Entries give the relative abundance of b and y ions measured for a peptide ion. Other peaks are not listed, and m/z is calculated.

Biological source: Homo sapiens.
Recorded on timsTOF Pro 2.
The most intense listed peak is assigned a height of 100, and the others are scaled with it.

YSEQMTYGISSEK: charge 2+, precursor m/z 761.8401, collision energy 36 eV
251.103 : 80% (b(2))
380.145 : 51% (b(3))
450.219 : 100% (y(4))
508.204 : 27% (b(4))
563.304 : 21% (y(5))
620.325 : 69% (y(6))
639.244 : 57% (b(5))
740.292 : 23% (b(6))
783.388 : 50% (y(7))
884.436 : 41% (y(8))
903.355 : 45% (b(7))
960.377 : 20% (b(8))
1015.477 : 67% (y(9))
1143.535 : 56% (y(10))
1359.610 : 77% (y(12))

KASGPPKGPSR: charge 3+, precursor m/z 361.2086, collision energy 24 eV
262.151 : 25% (y(2))
321.190 : 28% (y(6)++)
344.193 : 34% (b(4))
359.204 : 33% (y(3))
362.211 : 39% (b(8)++)
369.716 : 36% (y(7)++)
398.227 : 41% (y(8)++)
416.225 : 100% (y(4))
441.246 : 37% (b(5))
441.743 : 31% (y(9)++)
477.262 : 81% (y(10)++)
538.298 : 20% (b(6))
544.320 : 41% (y(5))
641.373 : 54% (y(6))
666.393 : 11% (b(7))
738.426 : 32% (y(7))
795.447 : 28% (y(8))
882.479 : 16% (y(9))

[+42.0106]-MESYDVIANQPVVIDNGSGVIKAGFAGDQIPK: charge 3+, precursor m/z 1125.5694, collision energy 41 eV
390.133 : 62% (b(3))
485.308 : 39% (y(4))
553.196 : 33% (b(4))
668.223 : 54% (b(5))
728.394 : 94% (y(7))
767.292 : 53% (b(6))
880.376 : 100% (b(7))
944.002 : 88% (y(19)++)
951.413 : 43% (b(8))
993.536 : 92% (y(20)++)
1065.456 : 94% (b(9))
1091.597 : 65% (y(22)++)
1155.626 : 56% (y(23)++)
1193.514 : 66% (b(10))
1212.648 : 58% (y(24)++)
1248.166 : 82% (y(25)++)
1304.708 : 63% (y(26)++)
1411.756 : 63% (y(28)++)

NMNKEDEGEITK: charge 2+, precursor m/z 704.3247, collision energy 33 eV
246.091 : 78% (b(2))
248.160 : 78% (y(2))
360.134 : 37% (b(3))
361.245 : 37% (y(3))
488.229 : 71% (b(4))
490.287 : 33% (y(4))
547.309 : 66% (y(5))
617.271 : 54% (b(5))
676.351 : 76% (y(6))
732.298 : 85% (b(6))
791.378 : 19% (y(7))
861.341 : 17% (b(7))
918.362 : 60% (b(8))
920.421 : 100% (y(8))
1047.405 : 21% (b(9))
1048.516 : 99% (y(9))
1160.489 : 61% (b(10))
1162.559 : 99% (y(10))
1261.536 : 9% (b(11))

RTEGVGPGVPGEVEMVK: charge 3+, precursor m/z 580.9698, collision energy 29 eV
300.659 : 34% (b(6)++)
377.222 : 19% (y(3))
377.696 : 21% (b(8)++)
444.220 : 16% (b(4))
444.728 : 100% (y(8)++)
506.264 : 19% (y(4))
543.289 : 19% (b(5))
571.300 : 14% (y(11)++)
599.810 : 19% (y(12)++)
600.310 : 56% (b(6))
605.333 : 6% (y(5))
618.323 : 18% (b(13)++)
649.345 : 26% (y(13)++)
697.363 : 17% (b(7))
734.375 : 20% (y(6))
742.377 : 23% (y(15)++)
754.384 : 80% (b(8))
791.397 : 20% (y(7))
853.453 : 54% (b(9))
888.450 : 68% (y(8))
1044.539 : 4% (y(10))
1141.592 : 15% (y(11))

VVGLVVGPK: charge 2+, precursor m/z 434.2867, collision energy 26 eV
244.166 : 13% (y(2))
256.166 : 14% (b(3))
301.187 : 12% (y(3))
369.250 : 7% (b(4))
400.255 : 11% (y(4))
499.324 : 8% (y(5))
612.408 : 12% (y(6))
669.429 : 100% (y(7))
768.498 : 51% (y(8))

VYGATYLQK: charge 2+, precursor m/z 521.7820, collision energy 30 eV
320.160 : 63% (b(3))
388.255 : 71% (y(3))
551.319 : 28% (y(4))
652.366 : 31% (y(5))
723.404 : 77% (y(6))
768.393 : 53% (b(7))
780.425 : 100% (y(7))
943.488 : 27% (y(8))

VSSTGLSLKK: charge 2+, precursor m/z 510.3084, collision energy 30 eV
275.208 : 10% (y(2))
388.292 : 2% (y(3))
475.324 : 19% (y(4))
545.293 : 13% (b(6))
588.408 : 17% (y(5))
632.325 : 9% (b(7))
645.429 : 39% (y(6))
746.477 : 15% (y(7))
833.509 : 62% (y(8))
873.504 : 6% (b(9))
920.541 : 100% (y(9))

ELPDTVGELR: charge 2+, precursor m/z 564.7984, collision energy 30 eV
243.134 : 21% (b(2))
288.203 : 32% (y(2))
474.267 : 61% (y(4))
556.261 : 20% (b(5))
573.336 : 18% (y(5))
655.330 : 13% (b(6))
674.383 : 50% (y(6))
789.410 : 34% (y(7))
841.394 : 23% (b(8))
886.463 : 100% (y(8))

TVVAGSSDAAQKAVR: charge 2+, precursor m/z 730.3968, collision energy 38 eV
201.123 : 48% (b(2))
300.192 : 72% (b(3))
345.224 : 41% (y(3))
371.229 : 93% (b(4))
473.319 : 41% (y(4))
515.282 : 32% (b(6))
601.378 : 68% (y(5))
672.415 : 81% (y(6))
717.341 : 49% (b(8))
743.452 : 95% (y(7))
788.378 : 8% (b(9))
858.479 : 46% (y(8))
859.416 : 49% (b(10))
945.511 : 66% (y(9))
987.474 : 31% (b(11))
1032.543 : 41% (y(10))
1089.565 : 100% (y(11))
1115.569 : 18% (b(12))
1160.602 : 57% (y(12))
1186.606 : 18% (b(13))
1259.670 : 22% (y(13))
1285.675 : 26% (b(14))
1358.739 : 20% (y(14))

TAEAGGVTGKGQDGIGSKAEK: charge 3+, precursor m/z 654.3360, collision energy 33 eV
302.135 : 72% (b(3))
347.193 : 30% (y(3))
373.172 : 35% (b(4))
475.287 : 22% (y(4))
487.215 : 25% (b(6))
562.320 : 29% (y(5))
619.341 : 27% (y(6))
637.839 : 37% (y(13)++)
687.331 : 5% (b(8))
688.362 : 42% (y(14)++)
732.425 : 17% (y(7))
737.897 : 29% (y(15)++)
766.407 : 46% (y(16)++)
789.446 : 5% (y(8))
794.918 : 52% (y(17)++)
830.437 : 48% (y(18)++)
872.447 : 23% (b(10))
894.958 : 100% (y(19)++)
904.473 : 33% (y(9))
907.948 : 24% (b(20)++)
1089.553 : 21% (y(11))
1217.648 : 39% (y(12))

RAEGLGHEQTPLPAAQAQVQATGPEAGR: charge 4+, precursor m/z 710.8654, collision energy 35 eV
232.140 : 26% (y(2))
265.140 : 16% (y(5)++)
303.178 : 17% (y(3))
357.188 : 20% (b(3))
361.191 : 26% (b(7)++)
414.210 : 30% (b(4))
425.712 : 23% (b(8)++)
432.220 : 17% (y(4))
443.723 : 17% (y(9)++)
489.741 : 25% (b(9)++)
493.257 : 22% (y(10)++)
527.294 : 34% (b(5))
529.273 : 42% (y(5))
540.265 : 34% (b(10)++)
557.286 : 38% (y(11)++)
584.315 : 14% (b(6))
586.294 : 27% (y(6))
588.791 : 23% (b(11)++)
592.805 : 26% (y(12)++)
645.333 : 96% (b(12)++)
656.834 : 32% (y(13)++)
687.342 : 93% (y(7))
693.860 : 10% (b(13)++)
721.374 : 30% (b(7))
729.378 : 63% (b(14)++)
758.379 : 100% (y(8))
764.897 : 56% (b(15)++)
828.926 : 44% (b(16)++)
850.417 : 21% (b(8))
864.445 : 47% (b(17)++)
886.438 : 67% (y(9))
928.474 : 12% (b(18)++)
978.008 : 22% (b(19)++)
978.475 : 11% (b(9))
985.506 : 19% (y(10))
1042.038 : 24% (b(20)++)
1077.556 : 18% (b(21)++)
1079.523 : 25% (b(10))
1113.565 : 14% (y(11))
1184.602 : 11% (y(12))
1289.660 : 9% (b(12))
1454.735 : 9% (y(15))
1551.787 : 22% (y(16))

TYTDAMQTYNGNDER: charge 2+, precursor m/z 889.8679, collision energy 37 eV
265.118 : 100% (b(2))
304.162 : 89% (y(2))
366.166 : 75% (b(3))
419.188 : 82% (y(3))
481.193 : 45% (b(4))
533.231 : 50% (y(4))
552.230 : 24% (b(5))
590.253 : 55% (y(5))
683.271 : 90% (b(6))
704.296 : 74% (y(6))
811.329 : 47% (b(7))
867.359 : 31% (y(7))
912.377 : 57% (b(8))
968.407 : 79% (y(8))
1075.440 : 43% (b(9))
1096.465 : 66% (y(9))
1189.483 : 20% (b(10))
1227.506 : 20% (y(10))
1246.505 : 53% (b(11))
1298.543 : 77% (y(11))
1413.570 : 41% (y(12))
1514.618 : 46% (y(13))

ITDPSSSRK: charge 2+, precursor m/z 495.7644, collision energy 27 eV
215.139 : 26% (b(2))
330.166 : 16% (b(3))
427.219 : 11% (b(4))
477.278 : 8% (y(4))
564.310 : 35% (y(5))
661.363 : 100% (y(6))
776.390 : 46% (y(7))
877.437 : 29% (y(8))